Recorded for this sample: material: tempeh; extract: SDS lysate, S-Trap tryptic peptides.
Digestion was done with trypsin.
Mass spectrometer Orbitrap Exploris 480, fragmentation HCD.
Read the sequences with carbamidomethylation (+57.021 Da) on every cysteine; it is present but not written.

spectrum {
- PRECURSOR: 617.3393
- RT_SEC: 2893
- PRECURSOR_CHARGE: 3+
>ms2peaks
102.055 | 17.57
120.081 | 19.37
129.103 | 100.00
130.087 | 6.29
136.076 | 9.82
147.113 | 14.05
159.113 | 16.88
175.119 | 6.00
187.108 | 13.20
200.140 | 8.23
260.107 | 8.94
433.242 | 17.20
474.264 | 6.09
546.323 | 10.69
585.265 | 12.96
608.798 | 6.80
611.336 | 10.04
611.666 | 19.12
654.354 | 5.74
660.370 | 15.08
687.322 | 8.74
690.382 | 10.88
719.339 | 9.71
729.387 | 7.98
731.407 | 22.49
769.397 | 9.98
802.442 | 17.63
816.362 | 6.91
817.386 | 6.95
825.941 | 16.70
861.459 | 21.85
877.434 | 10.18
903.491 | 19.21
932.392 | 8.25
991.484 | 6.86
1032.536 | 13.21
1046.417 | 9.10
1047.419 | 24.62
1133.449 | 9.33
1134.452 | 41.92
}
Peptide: KAIETFKETAANIGASAK
Confidence: 0.99
Other candidates: none
Mass error: +0.8 ppm; Share of listed intensity explained: 64%; Bonds covered: 13 of 17; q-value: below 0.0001; Measured neutral mass: 1848.996 Da; Order not shown by the fragments: E4-T5, G14-A17
Identified fragments: E immonium = 102.055, F immonium = 120.081, y1-18 = 129.103, y1-17 = 130.087, y1 = 147.113, b2 = 200.140, y5 = 433.242, b8^2 = 474.264, y6 = 546.323, precursor-18^3 = 611.336, precursor-17^3 = 611.666, y13^2 = 654.354, y7 = 660.370, b6 = 690.382, b14-17^2 = 729.387, y8 = 731.407, y15^2 = 769.397, y9 = 802.442, y16^2 = 825.941, y17^2 = 861.459, y10 = 903.491, y11 = 1032.536